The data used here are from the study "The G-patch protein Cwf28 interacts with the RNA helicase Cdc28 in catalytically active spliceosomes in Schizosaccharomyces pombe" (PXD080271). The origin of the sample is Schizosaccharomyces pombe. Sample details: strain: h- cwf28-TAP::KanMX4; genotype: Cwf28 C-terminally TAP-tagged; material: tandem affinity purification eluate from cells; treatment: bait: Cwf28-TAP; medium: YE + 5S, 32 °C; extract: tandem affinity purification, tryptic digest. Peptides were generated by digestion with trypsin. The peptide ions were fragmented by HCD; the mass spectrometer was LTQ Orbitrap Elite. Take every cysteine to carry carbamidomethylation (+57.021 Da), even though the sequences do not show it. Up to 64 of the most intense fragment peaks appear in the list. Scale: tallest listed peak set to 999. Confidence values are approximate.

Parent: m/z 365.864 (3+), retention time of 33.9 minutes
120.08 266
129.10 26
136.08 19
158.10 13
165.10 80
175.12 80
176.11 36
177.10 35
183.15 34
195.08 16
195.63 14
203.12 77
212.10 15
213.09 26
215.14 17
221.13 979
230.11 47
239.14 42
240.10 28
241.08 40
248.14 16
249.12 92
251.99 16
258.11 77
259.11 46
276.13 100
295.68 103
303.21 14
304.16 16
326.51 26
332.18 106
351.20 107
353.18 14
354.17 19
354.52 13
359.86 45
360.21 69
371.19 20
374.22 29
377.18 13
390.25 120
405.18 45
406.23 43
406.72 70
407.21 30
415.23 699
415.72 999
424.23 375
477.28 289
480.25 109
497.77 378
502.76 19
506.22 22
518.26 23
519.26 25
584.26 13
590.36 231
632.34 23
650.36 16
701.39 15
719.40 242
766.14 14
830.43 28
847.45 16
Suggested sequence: TFQELSSKR [high]
Modifications: none
Chemical formula: C47H78N14O16
Backbone bonds with an ion: 8 of 8
Species: Schizosaccharomyces pombe
Neutral mass: 1094.570 Da
Order not shown by the fragments: none
Marked peaks:
* 120.08 = Imm-F
* 175.12 = y1
* 195.63 = y3(2+)
* 221.13 = a2
* 230.11 = internal QE-28
* 239.14 = y4(2+)
* 240.10 = internal QE-18
* 248.14 = internal FQ-28
* 249.12 = b2
* 258.11 = internal QE
* 276.13 = internal FQ
* 295.68 = y5(2+)
* 303.21 = y2
* 332.18 = y8(3+)
* 351.20 = y6-18(2+)
* 353.18 = internal QEL-18
* 359.86 = p-18(3+)
* 360.21 = y6(2+)
* 371.19 = internal QEL
* 377.18 = b3
* 390.25 = y3
* 405.18 = internal FQE
* 415.23 = y7-18(2+)
* 415.72 = y7-17(2+)
* 424.23 = y7(2+)
* 477.28 = y4
* 497.77 = y8(2+)
* 506.22 = b4
* 590.36 = y5
* 701.39 = y6-18
* 719.40 = y6
* 830.43 = y7-17
* 847.45 = y7